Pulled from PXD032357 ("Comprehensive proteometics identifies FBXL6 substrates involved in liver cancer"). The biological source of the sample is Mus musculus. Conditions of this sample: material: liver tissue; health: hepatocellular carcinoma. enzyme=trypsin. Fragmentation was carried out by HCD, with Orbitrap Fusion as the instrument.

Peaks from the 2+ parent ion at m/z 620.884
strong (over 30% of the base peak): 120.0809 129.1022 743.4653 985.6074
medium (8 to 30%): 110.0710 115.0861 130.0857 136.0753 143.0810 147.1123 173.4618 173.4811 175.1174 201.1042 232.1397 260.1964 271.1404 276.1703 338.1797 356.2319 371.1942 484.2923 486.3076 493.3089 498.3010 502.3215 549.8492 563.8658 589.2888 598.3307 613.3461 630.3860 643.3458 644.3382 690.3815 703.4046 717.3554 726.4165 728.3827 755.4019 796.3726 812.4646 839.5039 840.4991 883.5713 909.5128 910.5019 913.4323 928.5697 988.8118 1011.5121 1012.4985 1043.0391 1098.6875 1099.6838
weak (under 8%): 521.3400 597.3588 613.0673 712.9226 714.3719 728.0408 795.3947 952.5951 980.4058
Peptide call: AAIK(+114.04)LQELLK
Confidence in the match: 99%
Mods: a diglycine remnant of ubiquitin on K4 | Elemental formula: C56H101N15O16 | Calculated mass: 1239.7551 Da | From protein: Ribosome-binding protein 1 (Rrbp1, Q99PL5) | Protein's organism: Mus musculus | Neutral mass: 1239.753 Da
Interpreted peaks: 743.4653 y6, 985.6074 y7, 129.1022 y1-H2O, 549.8492 y8^2, 630.3860 y5, 147.1123 y1, 260.1964 y2, 115.0861 a2, 502.3215 y4, 613.3461 y5-NH3, 493.3089 y7^2, 130.0857 y1-NH3, 1099.6838 y8 M+1, 143.0810 b2, 1098.6875 y8, 371.1942 internal LQE, 498.3010 b4, 484.2923 y7-H2O^2